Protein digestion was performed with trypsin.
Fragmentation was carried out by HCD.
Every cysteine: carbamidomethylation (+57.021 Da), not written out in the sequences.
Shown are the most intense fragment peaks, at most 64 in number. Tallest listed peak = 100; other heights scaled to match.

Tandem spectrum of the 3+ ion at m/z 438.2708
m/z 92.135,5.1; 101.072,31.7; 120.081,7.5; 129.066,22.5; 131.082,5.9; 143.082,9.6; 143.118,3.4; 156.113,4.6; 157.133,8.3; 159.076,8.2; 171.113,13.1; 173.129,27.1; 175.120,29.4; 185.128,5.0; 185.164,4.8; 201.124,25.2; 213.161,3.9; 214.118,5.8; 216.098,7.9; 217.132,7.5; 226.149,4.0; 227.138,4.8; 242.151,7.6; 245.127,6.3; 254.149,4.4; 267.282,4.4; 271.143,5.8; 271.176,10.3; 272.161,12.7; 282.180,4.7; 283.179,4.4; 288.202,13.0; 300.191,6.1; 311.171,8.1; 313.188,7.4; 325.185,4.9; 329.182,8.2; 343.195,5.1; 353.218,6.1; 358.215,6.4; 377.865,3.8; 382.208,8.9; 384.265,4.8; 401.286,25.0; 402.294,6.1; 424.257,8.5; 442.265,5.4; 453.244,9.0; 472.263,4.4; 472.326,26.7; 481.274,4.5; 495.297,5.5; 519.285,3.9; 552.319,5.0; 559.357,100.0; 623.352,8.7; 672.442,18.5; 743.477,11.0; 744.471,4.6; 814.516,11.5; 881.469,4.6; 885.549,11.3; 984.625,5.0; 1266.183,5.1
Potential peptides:
* GASIVAAAISALLR	0.99
Molecular formula: C58H105N17O17
Calculated mass: 1311.7874 Da
Error: +2.4 ppm
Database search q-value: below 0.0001
Observed mass: 1311.791 Da
Peak assignments: 101.072: a2, 129.066: b2, 131.082: AS-CO internal, 143.082: AA internal, 143.118: VA-CO internal, 157.133: AI-CO internal, 159.076: AS internal, 171.113: VA internal, 173.129: SI-CO internal, 175.120: y1, 185.128: AI internal, 185.164: IV-CO internal, 201.124: SI internal, 213.161: IV internal, 214.118: AAA internal, 216.098: b3, 242.151: VAA internal, 254.149: ASI-H2O internal, 271.176: y2-NH3, 272.161: ASI internal, 282.180: SIV-H2O internal, 288.202: y2, 300.191: SIV internal, 311.171: b4-H2O, 313.188: VAAA internal, 329.182: b4, 384.265: y3-NH3, 401.286: y3, 472.326: y4, 481.274: b6-H2O, 552.319: b7-H2O, 559.357: y5, 623.352: b8-H2O, 672.442: y6, 743.477: y7, 814.516: y8, 885.549: y9, 984.625: y10